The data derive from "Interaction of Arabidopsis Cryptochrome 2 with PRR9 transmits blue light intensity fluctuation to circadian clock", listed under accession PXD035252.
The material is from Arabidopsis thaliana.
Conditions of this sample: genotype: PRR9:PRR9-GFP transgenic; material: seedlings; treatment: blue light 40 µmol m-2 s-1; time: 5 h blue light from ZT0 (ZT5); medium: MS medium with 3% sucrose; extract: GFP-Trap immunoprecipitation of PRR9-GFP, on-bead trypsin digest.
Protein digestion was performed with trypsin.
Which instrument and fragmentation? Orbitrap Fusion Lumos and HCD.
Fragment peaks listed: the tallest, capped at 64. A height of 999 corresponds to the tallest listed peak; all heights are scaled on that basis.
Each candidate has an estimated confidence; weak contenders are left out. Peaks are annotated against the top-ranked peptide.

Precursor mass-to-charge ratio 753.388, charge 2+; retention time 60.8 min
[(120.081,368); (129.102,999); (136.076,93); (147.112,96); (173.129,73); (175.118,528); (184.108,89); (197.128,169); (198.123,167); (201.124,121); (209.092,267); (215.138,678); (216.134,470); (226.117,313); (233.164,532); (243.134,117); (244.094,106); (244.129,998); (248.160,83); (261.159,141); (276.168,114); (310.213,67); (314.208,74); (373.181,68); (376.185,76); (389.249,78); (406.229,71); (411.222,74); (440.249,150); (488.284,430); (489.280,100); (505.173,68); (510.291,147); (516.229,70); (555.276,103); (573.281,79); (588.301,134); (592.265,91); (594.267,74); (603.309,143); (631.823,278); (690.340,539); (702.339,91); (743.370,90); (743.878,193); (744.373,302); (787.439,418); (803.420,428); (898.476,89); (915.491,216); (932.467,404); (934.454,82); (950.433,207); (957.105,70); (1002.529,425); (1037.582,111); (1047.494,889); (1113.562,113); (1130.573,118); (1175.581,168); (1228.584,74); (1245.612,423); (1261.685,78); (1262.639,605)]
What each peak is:
175.118 → y1
276.168 → y2
389.249 → y3
787.439 → y7
915.491 → y8
1002.529 → y9
1245.612 → y11
261.159 → b2
376.185 → b3
898.476 → y8-NH3
1113.562 → y10-NH3
1228.584 → y11-NH3
233.164 → a2
744.373 → prec-H2O²⁺
120.081 → Imm-F
Sequences that fit:
#1 FIDQSQGNNLLTR (99%)
Bonds covered: 8 of 12; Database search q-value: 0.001; Protein match: RNA binding (RRM/RBD/RNP motifs) family protein (At2g28540, A0A178VWU0); Neutral mass: 1504.761 Da; Order taken from the database: F1-I2, G7-L10